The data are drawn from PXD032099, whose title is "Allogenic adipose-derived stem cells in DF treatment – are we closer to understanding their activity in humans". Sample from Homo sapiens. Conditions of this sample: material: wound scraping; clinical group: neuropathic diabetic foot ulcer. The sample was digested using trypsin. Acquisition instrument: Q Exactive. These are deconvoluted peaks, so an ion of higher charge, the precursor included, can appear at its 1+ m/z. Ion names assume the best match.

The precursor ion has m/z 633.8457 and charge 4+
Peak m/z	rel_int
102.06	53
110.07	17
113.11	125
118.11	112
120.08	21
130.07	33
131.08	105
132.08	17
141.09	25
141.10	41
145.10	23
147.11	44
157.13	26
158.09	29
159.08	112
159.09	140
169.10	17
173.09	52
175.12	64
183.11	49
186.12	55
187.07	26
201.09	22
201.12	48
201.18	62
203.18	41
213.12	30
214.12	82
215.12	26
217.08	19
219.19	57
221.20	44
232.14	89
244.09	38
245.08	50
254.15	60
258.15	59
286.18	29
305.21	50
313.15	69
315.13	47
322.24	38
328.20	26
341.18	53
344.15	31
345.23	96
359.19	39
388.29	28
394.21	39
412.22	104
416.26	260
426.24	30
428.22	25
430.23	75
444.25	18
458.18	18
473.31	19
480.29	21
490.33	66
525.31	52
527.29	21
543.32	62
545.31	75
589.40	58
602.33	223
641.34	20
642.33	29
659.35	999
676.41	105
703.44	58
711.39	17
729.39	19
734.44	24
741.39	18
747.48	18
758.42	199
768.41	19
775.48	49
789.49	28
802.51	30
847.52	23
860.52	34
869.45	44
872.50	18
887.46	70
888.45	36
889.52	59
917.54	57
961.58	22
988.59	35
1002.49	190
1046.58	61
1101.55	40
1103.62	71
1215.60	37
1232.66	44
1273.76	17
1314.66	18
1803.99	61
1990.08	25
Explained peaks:
* 175.12 = y1
* 158.09 = y1-NH3
* 102.06 = imm(E)
* 110.07 = imm(H)
* 120.08 = imm(F)
Potential peptides:
- [+144.1021]-ATITGYRIRHHPEHFSGRPR (prob. 30%)
- [+144.1021]-VEDLSTC[+57.0215]NDLIAK[+144.1021]HGTALQR selected as M+3 (prob. 10%)
- something else (prob. 60%)
More than one sequence is compatible with the scan.